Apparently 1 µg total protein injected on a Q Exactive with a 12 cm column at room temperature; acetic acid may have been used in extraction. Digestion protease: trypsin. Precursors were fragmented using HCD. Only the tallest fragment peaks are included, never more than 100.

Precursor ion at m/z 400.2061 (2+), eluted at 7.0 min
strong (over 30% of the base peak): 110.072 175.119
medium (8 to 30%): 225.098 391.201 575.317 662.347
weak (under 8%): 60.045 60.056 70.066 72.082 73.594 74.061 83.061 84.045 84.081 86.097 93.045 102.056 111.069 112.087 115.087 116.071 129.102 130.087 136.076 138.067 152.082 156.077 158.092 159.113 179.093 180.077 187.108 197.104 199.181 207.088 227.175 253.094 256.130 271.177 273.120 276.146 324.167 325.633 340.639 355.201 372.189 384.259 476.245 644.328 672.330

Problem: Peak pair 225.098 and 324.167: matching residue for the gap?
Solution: Between the peaks lies a gap of 99.069, matching valine (V), for which the residue mass is 99.068.

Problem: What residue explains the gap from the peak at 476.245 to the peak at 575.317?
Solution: A residue mass of 99.068, that of valine (V), matches the observed gap of 99.072.

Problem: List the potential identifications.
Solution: HSVSVDR [0.95]

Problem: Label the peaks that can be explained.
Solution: 60.045 [imm(S)] | 72.082 [imm(V)] | 110.072 [imm(H)] | 112.087 [imm(R-NH3)] | 158.092 [y_1-NH3+] | 159.113 [int. SV-CO] | 175.119 [y_1+] | 187.108 [int. SV] | 197.104 [a_2+] | 207.088 [b_2-H2O+] | 225.098 [b_2+] | 273.120 [y_2-NH3+] | 324.167 [b_3+] | 372.189 [y_3-NH3+] | 391.201 [prec-H2O++] | 476.245 [y_4+] | 575.317 [y_5+] | 662.347 [y_6+]

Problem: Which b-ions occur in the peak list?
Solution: b2 and b3.